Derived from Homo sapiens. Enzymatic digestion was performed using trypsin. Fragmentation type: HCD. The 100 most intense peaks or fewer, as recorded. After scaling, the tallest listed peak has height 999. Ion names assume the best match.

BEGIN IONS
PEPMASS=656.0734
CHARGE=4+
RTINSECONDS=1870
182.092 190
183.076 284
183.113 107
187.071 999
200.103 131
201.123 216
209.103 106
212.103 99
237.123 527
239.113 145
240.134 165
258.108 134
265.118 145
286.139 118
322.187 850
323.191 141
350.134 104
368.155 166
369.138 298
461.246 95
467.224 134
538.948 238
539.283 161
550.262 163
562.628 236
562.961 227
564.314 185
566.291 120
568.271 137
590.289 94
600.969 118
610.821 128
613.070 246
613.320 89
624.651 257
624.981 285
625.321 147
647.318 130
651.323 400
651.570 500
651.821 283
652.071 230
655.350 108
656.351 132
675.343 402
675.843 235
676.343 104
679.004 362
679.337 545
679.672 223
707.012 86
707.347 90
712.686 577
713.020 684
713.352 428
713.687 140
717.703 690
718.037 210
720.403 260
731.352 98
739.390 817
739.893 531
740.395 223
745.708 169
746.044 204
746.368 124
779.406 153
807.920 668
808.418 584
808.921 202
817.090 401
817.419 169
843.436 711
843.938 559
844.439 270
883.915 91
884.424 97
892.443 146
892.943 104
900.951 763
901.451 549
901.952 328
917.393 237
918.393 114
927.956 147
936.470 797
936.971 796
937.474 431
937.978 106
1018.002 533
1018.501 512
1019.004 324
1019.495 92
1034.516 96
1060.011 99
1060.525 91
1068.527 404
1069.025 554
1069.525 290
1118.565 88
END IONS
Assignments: 322.187 is y2, 564.314 is y4, 720.403 is y6, 610.821 is y10^2+, 675.343 is y11^2+, 739.390 is y12^2+, 807.920 is y13^2+, 538.948 is y13^3+, 843.436 is y14^2+, 562.628 is y14^3+, 900.951 is y15^2+, 600.969 is y15^3+, 936.470 is y16^2+, 624.651 is y16^3+, 1018.002 is y17^2+, 679.004 is y17^3+, 1068.527 is y18^2+, 712.686 is y18^3+, 745.708 is y19^3+, 200.103 is b2, 892.443 is y15-NH3^2+, 927.956 is y16-NH3^2+, 1060.011 is y18-NH3^2+, 182.092 is b2-H2O, 183.076 is b2-NH3, 239.113 is b3-H2O, 368.155 is b4-H2O, 369.138 is b4-NH3, 467.224 is b5-H2O, 568.271 is b6-H2O, 917.393 is b9-H2O, 651.323 is parent-H2O^4+, 651.570 is parent-NH3^4+, 183.113 is internal VT-H2O, 187.071 is internal GE, 201.123 is internal VT, 209.103 is internal AH, 237.123 is internal TY-CO, 258.108 is internal AGE, 265.118 is internal TY, 286.139 is internal GEV, 350.134 is internal YAD, 323.191 is y2 iso1, 539.283 is y13^3+ iso1, 562.961 is y14^3+ iso1, 624.981 is y16^3+ iso1, 651.821 is parent-NH3^4+ iso1, 652.071 is parent-NH3^4+ iso2, 675.843 is y11^2+ iso1, 676.343 is y11^2+ iso2, 679.337 is y17^3+ iso1, 679.672 is y17^3+ iso2, 713.020 is y18^3+ iso1, 713.352 is y18^3+ iso2, 713.687 is y18^3+ iso3, 739.893 is y12^2+ iso1, 740.395 is y12^2+ iso2, 746.044 is y19^3+ iso1, 808.418 is y13^2+ iso1, 808.921 is y13^2+ iso2, 843.938 is y14^2+ iso1, 844.439 is y14^2+ iso2, 892.943 is y15-NH3^2+ iso1, 901.451 is y15^2+ iso1, 901.952 is y15^2+ iso2, 918.393 is b9-H2O iso1, 936.971 is y16^2+ iso1, 937.474 is y16^2+ iso2, 937.978 is y16^2+ iso3, 1018.501 is y17^2+ iso1, 1019.004 is y17^2+ iso2, 1069.025 is y18^2+ iso1, 1069.525 is y18^2+ iso2
Sequence: QAGEVTYADAHKERTNEGVIEFR via the M+1 peak
Confidence: 90%
Competing matches: n/a
PTMs: none
Molecular formula: C112H174N34O39
Matched intensity: 85%
Species: Homo sapiens
Precursor neutral mass: 2620.264 Da (M+1 peak)